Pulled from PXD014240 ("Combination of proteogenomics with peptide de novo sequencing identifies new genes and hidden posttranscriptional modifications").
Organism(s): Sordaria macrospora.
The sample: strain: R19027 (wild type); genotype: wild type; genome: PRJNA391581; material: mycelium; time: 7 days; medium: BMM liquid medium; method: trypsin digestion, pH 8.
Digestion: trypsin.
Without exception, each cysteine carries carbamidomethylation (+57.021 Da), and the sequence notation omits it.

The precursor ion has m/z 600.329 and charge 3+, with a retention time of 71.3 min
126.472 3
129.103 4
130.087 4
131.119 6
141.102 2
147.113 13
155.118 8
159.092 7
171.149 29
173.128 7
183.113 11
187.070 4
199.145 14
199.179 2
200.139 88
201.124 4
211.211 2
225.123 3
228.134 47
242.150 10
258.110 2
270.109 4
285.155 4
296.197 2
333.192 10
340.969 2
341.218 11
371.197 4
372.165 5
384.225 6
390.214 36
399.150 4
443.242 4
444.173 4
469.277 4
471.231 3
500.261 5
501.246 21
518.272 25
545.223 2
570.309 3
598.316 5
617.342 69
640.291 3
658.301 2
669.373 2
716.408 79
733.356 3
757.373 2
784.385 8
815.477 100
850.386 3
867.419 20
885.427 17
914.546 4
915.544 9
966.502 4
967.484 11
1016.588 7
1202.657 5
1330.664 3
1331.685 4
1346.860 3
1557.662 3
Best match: NILQEGETVVVVQGWK (confident)
Modified residues: none | Chemical formula: C81H131N21O25 | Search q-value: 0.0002 | From protein: Pyruvate kinase (SMACR_04927, A0A8S8ZME6) | Precursor neutral mass: 1797.965 Da | Order taken from the database: N1-I2, G6-E7
What each peak is: 147.113 y1, 333.192 y2, 390.214 y3, 518.272 y4, 617.342 y5, 716.408 y6, 815.477 y7, 914.546 y8, 228.134 b2, 341.218 b3, 469.277 b4, 598.316 b5, 784.385 b7, 885.427 b8, 129.103 y1-H2O, 130.087 y1-NH3, 500.261 y4-H2O, 501.246 y4-NH3, 867.419 b8-H2O, 200.139 a2, 171.149 internal-VV-CO, 173.128 internal-TV-CO, 183.113 internal-TV-H2O, 187.070 internal-EG, 199.145 internal-VV, 201.124 internal-TV, 242.150 internal-LQ, 258.110 internal-QE, 285.155 internal-VQG, 372.165 internal-QGW, 384.225 internal-VVQG, 444.173 internal-QEGE, 471.231 internal-VQGW, 159.092 imm W